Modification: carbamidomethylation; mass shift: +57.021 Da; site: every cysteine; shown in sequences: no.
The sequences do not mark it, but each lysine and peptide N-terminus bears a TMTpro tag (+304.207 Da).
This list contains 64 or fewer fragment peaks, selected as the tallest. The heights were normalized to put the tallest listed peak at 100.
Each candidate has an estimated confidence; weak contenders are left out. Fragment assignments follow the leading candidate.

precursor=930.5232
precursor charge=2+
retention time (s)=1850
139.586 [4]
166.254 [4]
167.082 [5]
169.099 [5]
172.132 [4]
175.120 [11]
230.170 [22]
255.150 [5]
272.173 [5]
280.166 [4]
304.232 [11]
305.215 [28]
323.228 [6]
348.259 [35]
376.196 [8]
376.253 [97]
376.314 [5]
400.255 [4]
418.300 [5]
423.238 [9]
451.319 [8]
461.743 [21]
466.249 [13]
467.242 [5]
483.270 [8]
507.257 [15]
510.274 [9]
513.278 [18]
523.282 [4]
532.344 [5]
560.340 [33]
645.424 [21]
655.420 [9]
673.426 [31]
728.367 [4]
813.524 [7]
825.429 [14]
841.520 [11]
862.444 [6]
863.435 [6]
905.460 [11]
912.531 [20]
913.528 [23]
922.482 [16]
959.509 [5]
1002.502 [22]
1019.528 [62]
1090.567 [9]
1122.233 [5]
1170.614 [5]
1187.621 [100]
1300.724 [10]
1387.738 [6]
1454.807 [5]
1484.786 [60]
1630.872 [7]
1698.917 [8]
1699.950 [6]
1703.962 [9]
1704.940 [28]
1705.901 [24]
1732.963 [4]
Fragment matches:
175.120	y1 +R
272.173	y2 +P
513.278	y5 +PGS
728.367	y8 +SGA
825.429	y9 +P
922.482	y10 +P
461.743	y10 2+
1019.528	y11 +P
510.274	y11 2+
1090.567	y12 +A
1187.621	y13 +P
1300.724	y14 +L
1387.738	y15 +S
1484.786	y16 +P
376.253	b1 +A
560.340	b3 +PS
673.426	b4 +L
841.520	b6 +PA
255.150	y2-NH3
905.460	y10-NH3
1002.502	y11-NH3
1170.614	y13-NH3
655.420	b4-H2O
348.259	a1
532.344	a3
645.424	a4
813.524	a6
169.099	internal PA
507.257	internal PPPSGA
305.215	tag ion
Call: APSLPAPPPSGAPGSPR
Confidence: 99%
Other contenders: none found
Precursor error: +5.0 ppm
Share of listed intensity explained: 71%
Cleavages seen: 12 of 16
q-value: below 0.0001
Order taken from the database: S10-A12, P13-S15

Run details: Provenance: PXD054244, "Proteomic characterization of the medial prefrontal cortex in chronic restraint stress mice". The origin of the sample is Mus musculus. Recorded for this sample: material: medial prefrontal cortex. The proteins were cleaved with trypsin. Mass spectrometer: Orbitrap Fusion Lumos.